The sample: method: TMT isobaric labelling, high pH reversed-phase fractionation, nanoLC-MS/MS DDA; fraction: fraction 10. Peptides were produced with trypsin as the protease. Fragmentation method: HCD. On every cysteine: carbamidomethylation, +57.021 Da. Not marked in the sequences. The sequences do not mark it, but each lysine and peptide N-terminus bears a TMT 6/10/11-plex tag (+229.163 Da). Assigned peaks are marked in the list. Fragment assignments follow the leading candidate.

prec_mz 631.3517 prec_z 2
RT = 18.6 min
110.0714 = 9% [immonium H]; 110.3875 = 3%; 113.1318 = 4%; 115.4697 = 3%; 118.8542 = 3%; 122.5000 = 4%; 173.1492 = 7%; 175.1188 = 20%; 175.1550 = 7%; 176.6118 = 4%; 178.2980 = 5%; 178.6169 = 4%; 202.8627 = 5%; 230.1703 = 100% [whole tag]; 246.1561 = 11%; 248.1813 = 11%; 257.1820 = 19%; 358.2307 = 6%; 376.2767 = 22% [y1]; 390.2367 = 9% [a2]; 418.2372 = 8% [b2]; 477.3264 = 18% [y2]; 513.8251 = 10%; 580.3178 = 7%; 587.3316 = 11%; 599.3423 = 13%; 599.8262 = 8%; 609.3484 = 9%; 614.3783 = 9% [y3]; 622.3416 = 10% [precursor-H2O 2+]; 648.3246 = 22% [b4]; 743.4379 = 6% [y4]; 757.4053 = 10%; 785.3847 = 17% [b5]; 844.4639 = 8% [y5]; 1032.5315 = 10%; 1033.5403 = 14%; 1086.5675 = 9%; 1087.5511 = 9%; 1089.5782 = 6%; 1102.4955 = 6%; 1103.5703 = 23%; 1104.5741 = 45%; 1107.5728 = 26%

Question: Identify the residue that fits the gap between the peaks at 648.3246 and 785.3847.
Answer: With a residue mass of 137.0589, histidine (H) matches the gap of 137.0601.

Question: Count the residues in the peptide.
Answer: Residues: 7.

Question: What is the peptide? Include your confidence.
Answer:
  GMTEHTK (prob. 0.95)

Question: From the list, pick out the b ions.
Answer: b2, b4 and b5.

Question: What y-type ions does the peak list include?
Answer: y1, y2, y3, y4 and y5.